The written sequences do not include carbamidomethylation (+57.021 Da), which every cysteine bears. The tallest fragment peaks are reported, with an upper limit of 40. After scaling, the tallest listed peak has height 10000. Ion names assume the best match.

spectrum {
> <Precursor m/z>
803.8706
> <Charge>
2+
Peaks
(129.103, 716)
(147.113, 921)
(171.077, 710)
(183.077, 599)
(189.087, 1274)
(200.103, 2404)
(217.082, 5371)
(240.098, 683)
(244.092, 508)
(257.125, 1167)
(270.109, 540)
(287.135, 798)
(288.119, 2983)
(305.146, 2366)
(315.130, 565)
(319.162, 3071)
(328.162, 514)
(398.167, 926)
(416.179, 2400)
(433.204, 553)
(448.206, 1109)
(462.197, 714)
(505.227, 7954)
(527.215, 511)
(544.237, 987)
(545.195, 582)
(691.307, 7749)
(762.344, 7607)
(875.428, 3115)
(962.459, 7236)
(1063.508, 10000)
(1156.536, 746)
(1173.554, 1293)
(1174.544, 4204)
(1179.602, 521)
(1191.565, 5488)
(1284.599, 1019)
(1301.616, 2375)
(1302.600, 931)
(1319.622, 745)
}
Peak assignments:
147.113 y1+
319.162 y3+
448.206 y4+
505.227 y5+
691.307 y6+
762.344 y7+
875.428 y8+
962.459 y9+
1063.508 y10+
1191.565 y11+
1319.622 y12+
217.082 b2+
288.119 b3+
416.179 b4+
544.237 b5+
129.103 y1-H2O+
1173.554 y11-H2O+
1174.544 y11-NH3+
1301.616 y12-H2O+
1302.600 y12-NH3+
270.109 b3-H2O+
398.167 b4-H2O+
527.215 b5-NH3+
189.087 a2+
200.103 AQ internal
244.092 GEG internal
257.125 QQ internal
315.130 DAQ internal
328.162 AQQ internal
Ranked matches:
1) TDAQQTSLAWGEGDK: 0.99
Modifications: none; Error: -0.3 ppm; Intensity explained: 90%; Bonds covered: 12 of 14; Protein: Porin OmpF (ompF, A0A7H8UKZ6); Organism: Enterobacter cloacae

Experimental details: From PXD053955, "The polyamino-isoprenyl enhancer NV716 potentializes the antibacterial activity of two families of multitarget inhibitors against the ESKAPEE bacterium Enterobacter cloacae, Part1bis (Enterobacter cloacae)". The origin of the sample is Enterobacter cloacae. Conditions of this sample: strain: ATCC 23355; material: cell lysate; extract: streptavidin enrichment of click-labelled proteins. Enzyme: trypsin. Data were collected on Q Exactive Plus. Peaks come from MaxQuant's processed lists, in which most multiply charged fragments are given as 1+.